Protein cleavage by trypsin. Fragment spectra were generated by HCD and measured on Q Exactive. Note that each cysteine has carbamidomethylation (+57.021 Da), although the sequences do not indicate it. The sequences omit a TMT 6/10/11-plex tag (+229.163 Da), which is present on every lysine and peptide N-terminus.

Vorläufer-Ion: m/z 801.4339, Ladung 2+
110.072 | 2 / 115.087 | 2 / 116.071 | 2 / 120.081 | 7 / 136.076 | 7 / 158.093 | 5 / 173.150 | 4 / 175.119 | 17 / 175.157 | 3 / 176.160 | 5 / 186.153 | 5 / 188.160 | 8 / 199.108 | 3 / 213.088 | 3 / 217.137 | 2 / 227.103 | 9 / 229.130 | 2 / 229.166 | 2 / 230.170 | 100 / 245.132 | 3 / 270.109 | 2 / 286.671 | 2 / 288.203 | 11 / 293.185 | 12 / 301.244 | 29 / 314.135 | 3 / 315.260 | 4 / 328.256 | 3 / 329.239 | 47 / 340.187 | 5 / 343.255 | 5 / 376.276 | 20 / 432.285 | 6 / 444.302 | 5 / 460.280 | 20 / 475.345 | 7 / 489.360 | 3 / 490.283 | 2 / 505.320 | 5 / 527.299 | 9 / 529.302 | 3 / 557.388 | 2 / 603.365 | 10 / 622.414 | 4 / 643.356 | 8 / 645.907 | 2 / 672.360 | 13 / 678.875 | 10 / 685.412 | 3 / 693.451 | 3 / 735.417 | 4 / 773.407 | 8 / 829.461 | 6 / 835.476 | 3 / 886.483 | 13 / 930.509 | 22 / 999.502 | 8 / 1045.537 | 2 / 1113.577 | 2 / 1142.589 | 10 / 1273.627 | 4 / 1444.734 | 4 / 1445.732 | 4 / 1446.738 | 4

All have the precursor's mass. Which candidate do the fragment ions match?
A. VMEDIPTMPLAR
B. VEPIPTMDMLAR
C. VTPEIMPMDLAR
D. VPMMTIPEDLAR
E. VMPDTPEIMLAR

E fits best. A count of matched b and y ions gives 5 for A, 4 for B, 3 for C, 4 for D and 13 for E.

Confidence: 0.99
Labelled peaks:
- 175.12: y(1)
- 490.28: y(4)
- 603.37: y(5)
- 829.46: y(7)
- 930.51: y(8)
- 1045.54: y(9)
- 1142.59: y(10)
- 1273.63: y(11)
- 329.24: b(1)
- 460.28: b(2)
- 672.36: b(4)
- 773.41: b(5)
- 999.50: b(7)
- 158.09: y(1)-NH3
- 229.13: y(2)-NH3
- 301.24: a(1)
- 432.29: a(2)
- 314.14: internal-PDT
- 340.19: internal-PEI
- 230.17: intact tag